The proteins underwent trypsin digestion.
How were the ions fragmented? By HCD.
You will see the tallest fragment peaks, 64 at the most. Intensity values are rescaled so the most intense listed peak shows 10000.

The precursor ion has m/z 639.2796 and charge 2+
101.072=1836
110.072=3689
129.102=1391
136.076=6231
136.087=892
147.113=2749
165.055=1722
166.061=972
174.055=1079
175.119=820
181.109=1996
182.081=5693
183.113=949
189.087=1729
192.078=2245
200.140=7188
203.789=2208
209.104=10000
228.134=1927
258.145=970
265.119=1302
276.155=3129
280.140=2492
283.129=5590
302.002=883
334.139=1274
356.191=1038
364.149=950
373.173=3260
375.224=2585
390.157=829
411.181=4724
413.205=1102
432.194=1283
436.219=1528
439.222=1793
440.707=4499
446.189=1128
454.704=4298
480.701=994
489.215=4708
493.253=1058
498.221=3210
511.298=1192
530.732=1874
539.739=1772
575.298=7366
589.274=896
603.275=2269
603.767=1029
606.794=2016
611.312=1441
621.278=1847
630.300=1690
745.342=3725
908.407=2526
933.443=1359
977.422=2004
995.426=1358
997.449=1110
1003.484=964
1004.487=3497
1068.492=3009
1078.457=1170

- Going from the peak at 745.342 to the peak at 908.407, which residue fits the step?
  Observed 163.065, residue mass 163.063, matched to tyrosine (Y).

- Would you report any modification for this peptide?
  The answer is no.

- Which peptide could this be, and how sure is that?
  1. NLQHHDYSTY (0.99)

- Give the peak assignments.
  - Imm-Q, 101.072
- Imm-H, 110.072
- Imm-Y, 136.076
- y1+, 182.081
- int ST, 189.087
- a2+, 200.140
- b2+, 228.134
- y2-H2O+, 265.119
- y2+, 283.129
- b3+, 356.191
- b6++, 373.173
- b7-NH3++, 446.189
- b7++, 454.704
- b8-H2O++, 489.215
- b4+, 493.253
- b8++, 498.221
- b9-H2O++, 539.739
- b6+, 745.342
- b7+, 908.407
- b8-H2O+, 977.422
- b8+, 995.426

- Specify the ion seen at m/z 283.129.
  That peak, m/z 283.129, is y2+: the last 2 residues (TY), charge 1+.

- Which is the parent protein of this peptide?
  NADH dehydrogenase [ubiquinone] flavoprotein 3, mitochondrial (NDUFV3, P56181), residues 73 to 82.

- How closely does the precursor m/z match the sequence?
  The computed m/z is 639.2809; the error is therefore -2.0 ppm.